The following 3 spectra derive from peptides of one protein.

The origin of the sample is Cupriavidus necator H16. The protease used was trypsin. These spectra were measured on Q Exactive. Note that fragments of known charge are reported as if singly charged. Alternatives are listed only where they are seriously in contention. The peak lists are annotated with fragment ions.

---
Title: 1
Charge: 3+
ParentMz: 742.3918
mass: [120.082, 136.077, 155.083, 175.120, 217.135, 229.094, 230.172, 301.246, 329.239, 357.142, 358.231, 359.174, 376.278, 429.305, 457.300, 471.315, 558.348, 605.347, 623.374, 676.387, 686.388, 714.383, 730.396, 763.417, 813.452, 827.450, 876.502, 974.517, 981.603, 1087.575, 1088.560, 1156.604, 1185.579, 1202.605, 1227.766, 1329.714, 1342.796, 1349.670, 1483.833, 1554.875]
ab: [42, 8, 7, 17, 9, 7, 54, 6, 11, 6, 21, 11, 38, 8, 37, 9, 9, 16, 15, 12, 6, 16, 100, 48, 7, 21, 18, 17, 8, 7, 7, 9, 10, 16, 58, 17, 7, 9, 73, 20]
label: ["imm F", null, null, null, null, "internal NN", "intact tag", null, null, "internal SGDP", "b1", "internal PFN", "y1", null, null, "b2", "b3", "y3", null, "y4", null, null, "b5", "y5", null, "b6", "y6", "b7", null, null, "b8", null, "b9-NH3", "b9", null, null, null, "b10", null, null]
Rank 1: [+229.1629]-QLSGDPFNNFISANDK[+229.1629]
How sure: confident
Could also be: none close

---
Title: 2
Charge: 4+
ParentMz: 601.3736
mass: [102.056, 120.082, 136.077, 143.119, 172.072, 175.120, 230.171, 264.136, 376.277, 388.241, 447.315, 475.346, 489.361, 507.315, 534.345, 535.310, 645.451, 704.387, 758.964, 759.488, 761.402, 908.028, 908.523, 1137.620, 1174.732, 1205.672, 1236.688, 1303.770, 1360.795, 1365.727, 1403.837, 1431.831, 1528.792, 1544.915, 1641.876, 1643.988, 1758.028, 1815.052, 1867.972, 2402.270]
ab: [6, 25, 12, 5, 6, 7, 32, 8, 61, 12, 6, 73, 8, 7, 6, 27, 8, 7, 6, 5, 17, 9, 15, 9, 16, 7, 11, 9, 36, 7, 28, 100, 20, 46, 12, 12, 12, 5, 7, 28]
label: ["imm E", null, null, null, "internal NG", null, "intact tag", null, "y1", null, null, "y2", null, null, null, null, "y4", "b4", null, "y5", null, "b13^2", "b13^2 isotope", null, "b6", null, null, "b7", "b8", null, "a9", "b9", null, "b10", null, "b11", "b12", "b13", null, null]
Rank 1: [+229.1629]-LMETLK[+229.1629]EGAIVNGIVK[+229.1629]
How sure: confident
Could also be: none close

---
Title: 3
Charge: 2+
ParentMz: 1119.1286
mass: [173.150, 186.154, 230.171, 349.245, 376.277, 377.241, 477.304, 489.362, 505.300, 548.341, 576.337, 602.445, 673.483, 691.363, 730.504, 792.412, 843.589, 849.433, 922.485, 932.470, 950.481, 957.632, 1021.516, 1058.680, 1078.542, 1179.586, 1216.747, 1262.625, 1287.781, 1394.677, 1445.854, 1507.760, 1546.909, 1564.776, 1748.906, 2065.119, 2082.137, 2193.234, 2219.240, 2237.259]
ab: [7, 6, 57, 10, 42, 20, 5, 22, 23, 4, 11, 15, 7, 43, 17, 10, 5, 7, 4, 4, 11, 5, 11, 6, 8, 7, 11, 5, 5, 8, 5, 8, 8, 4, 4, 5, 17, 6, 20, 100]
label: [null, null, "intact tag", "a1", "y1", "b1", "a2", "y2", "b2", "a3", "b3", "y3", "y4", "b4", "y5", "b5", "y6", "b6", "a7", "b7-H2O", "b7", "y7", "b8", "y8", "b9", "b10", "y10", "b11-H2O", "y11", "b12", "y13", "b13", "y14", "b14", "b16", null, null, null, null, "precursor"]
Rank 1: [+229.1629]-FQADTGTAGTTNLGALLK[+229.1629]
How sure: confident
Could also be: none close

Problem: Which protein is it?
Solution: 30S ribosomal protein S1 (rpsA, Q0KDH6).

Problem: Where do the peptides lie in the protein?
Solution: LMETLKEGAIVNGIVK (190-205), QLSGDPFNNFISANDK (440-455), FQADTGTAGTTNLGALLK (539-556).

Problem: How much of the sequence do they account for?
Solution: In residues: 50 of 564, or 9%.